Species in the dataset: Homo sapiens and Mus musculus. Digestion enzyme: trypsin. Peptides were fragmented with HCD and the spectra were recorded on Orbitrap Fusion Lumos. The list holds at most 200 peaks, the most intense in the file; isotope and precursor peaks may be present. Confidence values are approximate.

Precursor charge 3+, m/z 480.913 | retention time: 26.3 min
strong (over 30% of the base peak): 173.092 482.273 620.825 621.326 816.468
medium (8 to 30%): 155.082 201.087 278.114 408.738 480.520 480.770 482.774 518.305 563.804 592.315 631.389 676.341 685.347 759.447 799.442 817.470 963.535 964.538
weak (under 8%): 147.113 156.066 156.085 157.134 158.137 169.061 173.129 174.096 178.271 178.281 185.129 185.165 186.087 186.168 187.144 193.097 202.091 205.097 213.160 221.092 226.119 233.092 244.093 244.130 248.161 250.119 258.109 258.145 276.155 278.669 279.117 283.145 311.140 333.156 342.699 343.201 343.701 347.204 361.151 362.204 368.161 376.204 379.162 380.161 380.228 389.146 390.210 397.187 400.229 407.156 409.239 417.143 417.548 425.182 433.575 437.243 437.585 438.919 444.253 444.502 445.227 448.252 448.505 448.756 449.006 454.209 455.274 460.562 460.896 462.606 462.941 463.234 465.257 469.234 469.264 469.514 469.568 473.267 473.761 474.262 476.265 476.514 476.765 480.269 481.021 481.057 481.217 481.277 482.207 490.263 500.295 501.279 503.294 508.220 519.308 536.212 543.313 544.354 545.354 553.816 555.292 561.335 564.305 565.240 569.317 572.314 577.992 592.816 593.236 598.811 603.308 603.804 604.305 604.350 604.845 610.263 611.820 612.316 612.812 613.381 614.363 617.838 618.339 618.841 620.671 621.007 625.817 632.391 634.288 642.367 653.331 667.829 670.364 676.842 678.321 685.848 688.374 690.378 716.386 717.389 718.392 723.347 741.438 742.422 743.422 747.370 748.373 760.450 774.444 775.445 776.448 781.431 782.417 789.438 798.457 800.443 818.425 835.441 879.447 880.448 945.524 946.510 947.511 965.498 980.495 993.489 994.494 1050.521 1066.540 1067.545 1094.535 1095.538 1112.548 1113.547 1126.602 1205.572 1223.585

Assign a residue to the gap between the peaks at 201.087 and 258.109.
The spacing comes out at 57.022. That corresponds to glycine (G), residue mass 57.021.

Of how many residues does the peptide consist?
13 amino acid residues.

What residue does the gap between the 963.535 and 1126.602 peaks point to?
Gap of 163.067 observed, consistent with residue mass 163.063 for tyrosine (Y).

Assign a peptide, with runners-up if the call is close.
- AEGGYFGQIRNTK [0.99]

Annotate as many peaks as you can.
147.113  y1
248.161  y2
362.204  y3
518.305  y4
631.389  y5
759.447  y6
380.228  y6^2
816.468  y7
408.738  y7^2
963.535  y8
1126.602  y9
563.804  y9^2
592.315  y10^2
620.825  y11^2
685.347  y12^2
201.087  b2
258.109  b3
500.295  y4-H2O
501.279  y4-NH3
613.381  y5-H2O
614.363  y5-NH3
741.438  y6-H2O
742.422  y6-NH3
798.457  y7-H2O
799.442  y7-NH3
400.229  y7-NH3^2
945.524  y8-H2O
946.510  y8-NH3
473.267  y8-H2O^2
473.761  y8-NH3^2
555.292  y9-NH3^2
611.820  y11-H2O^2
612.316  y11-NH3^2
676.341  y12-H2O^2
173.092  a2
186.087  int GQ
193.097  int GY-CO
205.097  int FG
221.092  int GY
244.093  int EGG
278.114  int GGY
283.145  int YF-CO
311.140  int YF
333.156  int FGQ
368.161  int GYF
407.156  int EGGY
425.182  int GGYF
455.274  int GQIR
174.096  a2 M+1
202.091  b2 M+1
279.117  int GGY M+1
409.239  y7^2 M+1
474.262  y8-NH3^2 M+1
519.308  y4 M+1
564.305  y9^2 M+1
592.816  y10^2 M+1
612.812  y11-NH3^2 M+1
621.326  y11^2 M+1
632.391  y5 M+1
676.842  y12-H2O^2 M+1
685.848  y12^2 M+1
743.422  y6-NH3 M+1
760.450  y6 M+1
800.443  y7-NH3 M+1
817.470  y7 M+1
947.511  y8-NH3 M+1
964.538  y8 M+1

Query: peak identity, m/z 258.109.
m/z 258.109 is identified as b3, representing the first 3 residues (AEG), charge 1+.

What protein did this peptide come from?
THO complex subunit 2 (THOC2, Q8NI27, Homo sapiens), residues 711 to 723; the same sequence is also encoded elsewhere (other genes: 2).

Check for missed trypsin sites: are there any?
No cut occurred after R10, so the count is 1.